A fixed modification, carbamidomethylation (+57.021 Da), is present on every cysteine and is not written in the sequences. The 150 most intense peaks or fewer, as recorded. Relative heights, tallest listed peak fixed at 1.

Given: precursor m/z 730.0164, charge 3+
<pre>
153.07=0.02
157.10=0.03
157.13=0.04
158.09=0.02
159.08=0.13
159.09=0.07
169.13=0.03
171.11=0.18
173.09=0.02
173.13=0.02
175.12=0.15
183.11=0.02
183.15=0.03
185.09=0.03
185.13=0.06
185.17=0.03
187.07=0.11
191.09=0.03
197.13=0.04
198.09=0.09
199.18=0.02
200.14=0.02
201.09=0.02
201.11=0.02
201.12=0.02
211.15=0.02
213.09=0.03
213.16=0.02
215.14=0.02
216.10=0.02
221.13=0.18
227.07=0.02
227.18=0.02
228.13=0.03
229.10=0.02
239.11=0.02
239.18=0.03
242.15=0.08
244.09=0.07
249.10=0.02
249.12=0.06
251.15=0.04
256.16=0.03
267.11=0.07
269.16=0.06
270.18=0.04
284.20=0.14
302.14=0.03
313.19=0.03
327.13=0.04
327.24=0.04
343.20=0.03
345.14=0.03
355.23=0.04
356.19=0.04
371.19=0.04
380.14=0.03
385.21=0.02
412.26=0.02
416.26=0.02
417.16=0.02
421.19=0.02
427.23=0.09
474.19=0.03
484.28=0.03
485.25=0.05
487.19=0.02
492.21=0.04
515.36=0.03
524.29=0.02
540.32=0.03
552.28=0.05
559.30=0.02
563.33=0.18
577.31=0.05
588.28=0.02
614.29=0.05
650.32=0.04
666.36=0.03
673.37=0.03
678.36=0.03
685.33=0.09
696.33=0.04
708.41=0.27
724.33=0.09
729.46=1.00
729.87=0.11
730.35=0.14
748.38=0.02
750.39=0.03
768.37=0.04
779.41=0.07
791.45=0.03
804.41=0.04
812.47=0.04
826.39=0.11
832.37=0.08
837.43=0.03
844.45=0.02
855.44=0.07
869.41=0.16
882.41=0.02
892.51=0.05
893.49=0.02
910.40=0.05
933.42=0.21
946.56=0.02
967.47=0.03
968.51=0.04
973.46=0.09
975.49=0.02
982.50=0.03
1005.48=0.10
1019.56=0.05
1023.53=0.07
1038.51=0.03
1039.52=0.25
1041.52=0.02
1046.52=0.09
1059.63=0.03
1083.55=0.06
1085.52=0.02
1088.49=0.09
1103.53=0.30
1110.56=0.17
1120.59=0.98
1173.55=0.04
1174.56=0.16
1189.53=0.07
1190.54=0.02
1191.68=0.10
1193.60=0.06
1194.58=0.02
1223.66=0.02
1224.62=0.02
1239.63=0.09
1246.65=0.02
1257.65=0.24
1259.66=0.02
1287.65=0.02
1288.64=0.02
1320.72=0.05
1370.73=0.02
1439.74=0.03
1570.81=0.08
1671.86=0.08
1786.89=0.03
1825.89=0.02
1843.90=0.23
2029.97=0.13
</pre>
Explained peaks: 1120.59 = y10 | 1257.65 = y11 | 1843.90 = y17 | 563.33 = y5 | 175.12 = y1 | 159.08 = b2 | 2029.97 = y19 | 198.09 = b3-H2O | 1239.63 = y11-H2O | 242.15 = int(GIA) | 1671.86 = y15 | 1570.81 = y14 | 1023.53 = y9 | 244.09 = int(GEG) | 779.41 = y7 | 552.28 = y10-NH3 2+ | 327.13 = b4-H2O | 302.14 = int(TAE) | 1786.89 = y16 | 678.36 = y6 | 750.39 = y13 2+ | 345.14 = b4 | 216.10 = b3 | 158.09 = y1-NH3 | 1825.89 = y17-H2O | 1370.73 = y12 | 416.26 = y4 | 417.16 = int(DTAE)
Candidates:
* GTGEGDTAELHPMLTDFGIAR: very high
Modifications: none; Chemical formula: C93H146N26O33S; Precursor error: +0.3 ppm; Matched intensity: 29%; Bonds covered: 16 of 20; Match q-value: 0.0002; Protein match: non-specific serine/threonine protein kinase (prkC4, A0ABY3ZAK3); Protein's organism: Streptomyces rimosus; Measured neutral mass: 2187.027 Da; Residues the ladder does not order: G1-T2, M13-L14, G18-A20

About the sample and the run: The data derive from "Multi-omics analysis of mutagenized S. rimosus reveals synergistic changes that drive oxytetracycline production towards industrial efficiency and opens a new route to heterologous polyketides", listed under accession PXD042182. The sample was sourced from Streptomyces rimosus subsp. rimosus. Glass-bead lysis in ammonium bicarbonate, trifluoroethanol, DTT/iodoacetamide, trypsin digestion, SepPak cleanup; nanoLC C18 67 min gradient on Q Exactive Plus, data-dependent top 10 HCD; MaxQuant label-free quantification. Sample details: material: cells. Protein cleavage by trypsin. Processing: isotope clusters collapsed and converted to charge 1; other peaks left as measured.